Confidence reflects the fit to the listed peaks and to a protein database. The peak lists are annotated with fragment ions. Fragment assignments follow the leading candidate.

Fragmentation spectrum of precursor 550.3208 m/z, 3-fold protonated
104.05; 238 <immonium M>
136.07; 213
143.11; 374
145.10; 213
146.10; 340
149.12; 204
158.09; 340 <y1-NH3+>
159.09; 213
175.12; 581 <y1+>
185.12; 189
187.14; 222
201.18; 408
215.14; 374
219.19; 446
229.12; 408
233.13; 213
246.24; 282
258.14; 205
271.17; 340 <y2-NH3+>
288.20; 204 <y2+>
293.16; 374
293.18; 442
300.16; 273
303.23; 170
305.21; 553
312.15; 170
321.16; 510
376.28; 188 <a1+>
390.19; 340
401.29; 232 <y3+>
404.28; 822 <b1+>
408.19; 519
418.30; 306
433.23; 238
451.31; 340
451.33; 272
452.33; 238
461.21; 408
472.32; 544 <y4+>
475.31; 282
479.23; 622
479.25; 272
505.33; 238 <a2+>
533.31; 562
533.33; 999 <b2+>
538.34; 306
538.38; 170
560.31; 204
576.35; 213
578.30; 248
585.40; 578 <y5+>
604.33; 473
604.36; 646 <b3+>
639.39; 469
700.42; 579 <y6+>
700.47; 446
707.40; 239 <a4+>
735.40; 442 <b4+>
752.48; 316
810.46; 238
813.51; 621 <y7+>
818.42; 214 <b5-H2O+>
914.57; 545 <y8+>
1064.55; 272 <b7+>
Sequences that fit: {"[+304.2054]-VEAMTLDLALLR": "firm"}
Calculated mass: 1647.9536 Da | Share of listed intensity explained: 38% | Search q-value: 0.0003 | From protein: WW domain-containing oxidoreductase (WWOX, A0ABI7WPK9) | Location: 177-188 | Organism: Felis catus | Precursor neutral mass: 1647.941 Da | Stretches of unproven order: none

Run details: The sample derives from Felis catus. Conditions of this sample: time: 7 days post-infection. Proteolysis: trypsin. Mass spectrometer: TripleTOF 5600.